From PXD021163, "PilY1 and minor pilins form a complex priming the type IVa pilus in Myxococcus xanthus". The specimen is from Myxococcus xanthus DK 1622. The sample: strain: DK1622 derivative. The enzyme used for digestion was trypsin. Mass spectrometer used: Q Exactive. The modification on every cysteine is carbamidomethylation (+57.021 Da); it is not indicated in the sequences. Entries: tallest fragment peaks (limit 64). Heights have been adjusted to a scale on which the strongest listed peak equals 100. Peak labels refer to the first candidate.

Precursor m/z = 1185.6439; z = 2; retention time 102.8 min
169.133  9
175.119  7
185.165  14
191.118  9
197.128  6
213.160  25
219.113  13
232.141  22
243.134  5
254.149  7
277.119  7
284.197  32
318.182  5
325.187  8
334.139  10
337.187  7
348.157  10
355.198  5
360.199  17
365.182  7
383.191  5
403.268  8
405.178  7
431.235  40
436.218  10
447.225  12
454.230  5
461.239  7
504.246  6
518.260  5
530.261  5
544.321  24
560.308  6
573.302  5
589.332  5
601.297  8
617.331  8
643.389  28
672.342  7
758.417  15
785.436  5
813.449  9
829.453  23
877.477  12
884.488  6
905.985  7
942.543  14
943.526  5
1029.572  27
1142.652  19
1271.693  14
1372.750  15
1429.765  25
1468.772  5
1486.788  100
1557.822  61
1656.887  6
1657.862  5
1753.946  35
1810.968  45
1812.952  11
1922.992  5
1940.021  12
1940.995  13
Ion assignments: y1 +R at 175.119; y2 +G at 232.141; y3 +Q at 360.199; y4 +A at 431.235; y5 +I at 544.321; y6 +V at 643.389; y7 +D at 758.417; y8 +A at 829.453; y9 +L at 942.543; y10 +S at 1029.572; y11 +L at 1142.652; y12 +E at 1271.693; y13 +T at 1372.750; y14 +G at 1429.765; y15 +G at 1486.788; y16 +A at 1557.822; y17 +V at 1656.887; y18 +P at 1753.946; y18++ at 877.477; y19 +G at 1810.968; y19++ at 905.985; b2 +IV at 213.160; b3 +A at 284.197; b5 +FE at 560.308; b6 +G at 617.331; b8 +PV at 813.449; b9 +A at 884.488; y15-H2O at 1468.772; y20-NH3 at 1922.992; a2 at 185.165; a6 at 589.332; int. PV-CO at 169.133; int. AF-CO at 191.118; int. PV at 197.128; int. AF at 219.113; int. EL at 243.134; int. GPV at 254.149; int. FE at 277.119; int. VAF at 318.182; int. GPVA at 325.187; int. FEG at 334.139; int. AFE at 348.157; int. EGPV at 383.191; int. AFEG at 405.178; int. VAFE at 447.225
Match: IVAFEGPVAGGTELSLADVIAQGR
How sure: high, 90%
PTMs: none | Chemical formula: C105H172N28O34 | Monoisotopic mass: 2369.2591 Da | Intensity explained: 85% | Protein: Long-chain-fatty-acid--CoA ligase (MXAN_2959, Q1D855) | Residues: 152-175 | Protein's organism: Myxococcus xanthus | Order not fixed by the main ion series: I1-V2, F4-E5